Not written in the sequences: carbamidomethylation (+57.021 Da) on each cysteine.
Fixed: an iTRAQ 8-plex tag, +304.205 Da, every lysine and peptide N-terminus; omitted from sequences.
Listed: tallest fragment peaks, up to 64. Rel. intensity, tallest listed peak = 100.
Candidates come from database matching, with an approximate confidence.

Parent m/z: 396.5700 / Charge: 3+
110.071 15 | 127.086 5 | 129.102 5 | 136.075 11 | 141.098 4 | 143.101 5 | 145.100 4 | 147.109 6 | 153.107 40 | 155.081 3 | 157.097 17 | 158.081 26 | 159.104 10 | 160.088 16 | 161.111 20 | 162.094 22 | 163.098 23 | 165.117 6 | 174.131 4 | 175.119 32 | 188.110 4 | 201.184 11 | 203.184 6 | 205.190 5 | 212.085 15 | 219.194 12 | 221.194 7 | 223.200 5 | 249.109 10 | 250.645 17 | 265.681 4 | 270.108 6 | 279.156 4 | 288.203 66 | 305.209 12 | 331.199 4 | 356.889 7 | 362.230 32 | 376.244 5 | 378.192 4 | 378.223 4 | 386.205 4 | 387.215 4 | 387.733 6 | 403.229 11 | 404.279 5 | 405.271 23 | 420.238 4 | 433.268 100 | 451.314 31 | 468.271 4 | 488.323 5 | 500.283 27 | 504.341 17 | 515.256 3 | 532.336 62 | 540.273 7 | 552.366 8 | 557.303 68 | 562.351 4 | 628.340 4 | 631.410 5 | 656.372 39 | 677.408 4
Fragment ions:
| m/z | ion |
|---|---|
| 175.12 | y1 |
| 288.20 | y2 |
| 403.23 | y3 |
| 500.28 | y4 |
| 250.65 | y4^2 |
| 557.30 | y5 |
| 279.16 | y5^2 |
| 656.37 | y6 |
| 378.22 | y7^2 |
| 362.23 | b1 |
| 433.27 | b2 |
| 532.34 | b3 |
| 631.41 | b4 |
| 386.21 | y3-17 |
| 540.27 | y5-17 |
| 405.27 | a2 |
| 504.34 | a3 |
| 127.09 | internal-GP-28 |
| 129.10 | internal-VG-28 |
| 155.08 | internal-GP |
| 157.10 | internal-VG |
| 270.11 | internal-GPD |
Candidates:
  GAVVGPDLR | very high
Modified residues: only the fixed ones
Calculated mass: 1186.6977 Da
Precursor error: -8.0 ppm
Explained intensity: 58%
Bonds covered: 8 of 8
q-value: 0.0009
Order not fixed by the main ion series: none

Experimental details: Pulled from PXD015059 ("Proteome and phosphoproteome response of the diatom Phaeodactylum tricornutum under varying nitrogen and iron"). Sample source (organism): Phaeodactylum tricornutum. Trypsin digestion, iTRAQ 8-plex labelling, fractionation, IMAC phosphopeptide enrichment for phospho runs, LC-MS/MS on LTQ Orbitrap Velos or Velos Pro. Sample conditions: material: cells. Protease for the digest: trypsin. Tandem mass spectra were obtained on LTQ Orbitrap Velos.